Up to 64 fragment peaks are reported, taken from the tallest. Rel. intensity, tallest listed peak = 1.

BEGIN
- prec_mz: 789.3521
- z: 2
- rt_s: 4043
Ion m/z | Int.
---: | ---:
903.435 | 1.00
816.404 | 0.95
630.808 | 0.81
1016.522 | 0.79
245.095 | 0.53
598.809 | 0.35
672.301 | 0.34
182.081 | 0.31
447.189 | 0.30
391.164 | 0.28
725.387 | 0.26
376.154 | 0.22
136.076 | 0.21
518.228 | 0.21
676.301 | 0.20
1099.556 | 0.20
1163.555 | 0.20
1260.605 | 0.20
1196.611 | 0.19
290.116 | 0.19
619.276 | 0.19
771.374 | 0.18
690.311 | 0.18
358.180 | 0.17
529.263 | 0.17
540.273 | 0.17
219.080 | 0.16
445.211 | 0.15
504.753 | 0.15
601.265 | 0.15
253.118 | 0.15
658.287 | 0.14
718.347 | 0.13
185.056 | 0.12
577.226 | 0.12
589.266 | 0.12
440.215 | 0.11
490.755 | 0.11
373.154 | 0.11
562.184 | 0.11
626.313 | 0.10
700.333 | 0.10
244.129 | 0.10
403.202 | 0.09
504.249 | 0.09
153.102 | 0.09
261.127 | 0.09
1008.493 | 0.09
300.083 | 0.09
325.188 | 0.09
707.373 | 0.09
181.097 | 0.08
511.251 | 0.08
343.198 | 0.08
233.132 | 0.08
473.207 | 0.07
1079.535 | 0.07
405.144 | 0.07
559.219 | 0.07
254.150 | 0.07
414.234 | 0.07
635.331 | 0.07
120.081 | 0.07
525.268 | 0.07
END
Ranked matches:
#1 DSDPM(ox)LSPRFYAY (secure)
Precursor mass error: +1.8 ppm
Intensity explained: 55%
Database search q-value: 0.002
Protein: Protein FAM13A (FAM13A, O94988)
Residues: 611-623
Organism: Homo sapiens
Order not shown by the fragments: D1-D3, P8-Y11
Marked peaks:
120.08 Imm-F
136.08 Imm-Y
182.08 y1+
185.06 b2-H2O+
233.13 int. M(ox)L-CO
245.10 int. PM(ox)
253.12 y2+
261.13 int. M(ox)L
300.08 b3-H2O+
358.18 int. PM(ox)L
445.21 int. PM(ox)LS
473.21 int. DPM(ox)L
562.18 b5+
598.81 y10-CH4SO++
630.81 y10++
635.33 int. PRFYA
816.40 y6+
903.44 y7+
1016.52 y8+
1099.56 y9-CH4SO+
1163.56 y9+
1196.61 y10-CH4SO+
1260.61 y10+

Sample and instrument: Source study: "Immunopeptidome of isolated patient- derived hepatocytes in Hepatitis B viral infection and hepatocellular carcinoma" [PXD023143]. Sample from Homo sapiens. Recorded for this sample: extract: HLA-I bound peptides (immunoprecipitation). The peptides were analyzed without enzymatic digestion. How were the spectra acquired? On Orbitrap Fusion Lumos, using HCD.